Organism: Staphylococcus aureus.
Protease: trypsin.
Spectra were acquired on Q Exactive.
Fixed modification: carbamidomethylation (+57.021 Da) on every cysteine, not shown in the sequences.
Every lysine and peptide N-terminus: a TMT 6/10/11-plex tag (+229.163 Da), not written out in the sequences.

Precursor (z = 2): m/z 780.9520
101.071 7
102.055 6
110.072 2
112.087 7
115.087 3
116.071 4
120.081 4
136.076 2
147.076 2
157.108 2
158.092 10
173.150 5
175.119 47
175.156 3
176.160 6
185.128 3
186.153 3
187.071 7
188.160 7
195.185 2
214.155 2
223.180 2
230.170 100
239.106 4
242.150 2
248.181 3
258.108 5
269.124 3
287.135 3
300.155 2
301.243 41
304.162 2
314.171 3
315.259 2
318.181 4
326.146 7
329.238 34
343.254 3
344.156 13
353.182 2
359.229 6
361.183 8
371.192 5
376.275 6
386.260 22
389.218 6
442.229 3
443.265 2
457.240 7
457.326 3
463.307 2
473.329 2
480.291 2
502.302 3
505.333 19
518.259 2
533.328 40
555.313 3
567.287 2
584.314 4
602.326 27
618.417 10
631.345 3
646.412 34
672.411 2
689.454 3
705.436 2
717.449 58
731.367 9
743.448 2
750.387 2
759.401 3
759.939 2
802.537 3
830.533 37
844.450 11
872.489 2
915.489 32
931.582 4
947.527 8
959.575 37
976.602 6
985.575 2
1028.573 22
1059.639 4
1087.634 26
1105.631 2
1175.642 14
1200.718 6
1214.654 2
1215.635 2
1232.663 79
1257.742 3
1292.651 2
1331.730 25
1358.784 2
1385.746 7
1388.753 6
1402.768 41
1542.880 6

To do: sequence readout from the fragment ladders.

At charge 2+, a precursor m/z of 780.9520 gives a neutral mass of 1559.889 Da.

y series read C-terminus first; origin at water plus a proton (19.018):
y1 175.119: +156.101 = R
y2 304.162: +129.043 = E
y3 361.183: +57.021 = G
y5 602.326: +241.143 = maybe L/I + Q; order not shown
y6 731.367: +129.041 = E
y7 844.450: +113.083 = L/I
y8 915.489: +71.039 = A
y9 1028.573: +113.084 = L/I
y10 1175.642: +147.069 = F
y11 1232.663: +57.021 = G
What is left from the last y ion to MH+: 328.23 = V with the terminal +229.16

Beginning at a proton (1.007), read the b ions from the N-terminus:
b1 329.238: +328.231 = V with the terminal +229.16
b2 386.260: +57.022 = G
b3 533.328: +147.068 = F
b4 646.412: +113.084 = L/I
b5 717.449: +71.037 = A
b6 830.533: +113.084 = L/I
b7 959.575: +129.042 = E
b8 1087.634: +128.059 = Q
b9 1200.718: +113.084 = L/I
b10 1257.742: +57.024 = G
From the last b ion to the whole peptide (MH+, less water): 285.14 = maybe E + R, or V + W; order not shown

The peptide VGFIALEQIGER is the match, with a theoretical mass of 1559.887 Da. Telling L from I takes more than these masses.

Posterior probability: 0.99
Identified fragments:
175.119 → y1
304.162 → y2
361.183 → y3
602.326 → y5
731.367 → y6
844.450 → y7
915.489 → y8
1028.573 → y9
1175.642 → y10
1232.663 → y11
329.238 → b1
386.260 → b2
533.328 → b3
646.412 → b4
717.449 → b5
830.533 → b6
959.575 → b7
1087.634 → b8
1200.718 → b9
1257.742 → b10
157.108 → y1-H2O
158.092 → y1-NH3
287.135 → y2-NH3
344.156 → y3-NH3
457.240 → y4-NH3
584.314 → y5-H2O
1214.654 → y11-H2O
1215.635 → y11-NH3
301.243 → a1
505.333 → a3
618.417 → a4
689.454 → a5
802.537 → a6
931.582 → a7
1059.639 → a8
185.128 → IA internal
187.071 → GE internal
214.155 → QI-CO internal
242.150 → QI internal
258.108 → EQ internal
300.155 → IGE internal
314.171 → ALE internal
318.181 → GFI internal
353.182 → LEQ-H2O internal
371.192 → LEQ internal
389.218 → GFIA internal
442.229 → ALEQ internal
101.071 → Q immonium
102.055 → E immonium
112.087 → R-NH3 immonium
120.081 → F immonium
230.170 → intact tag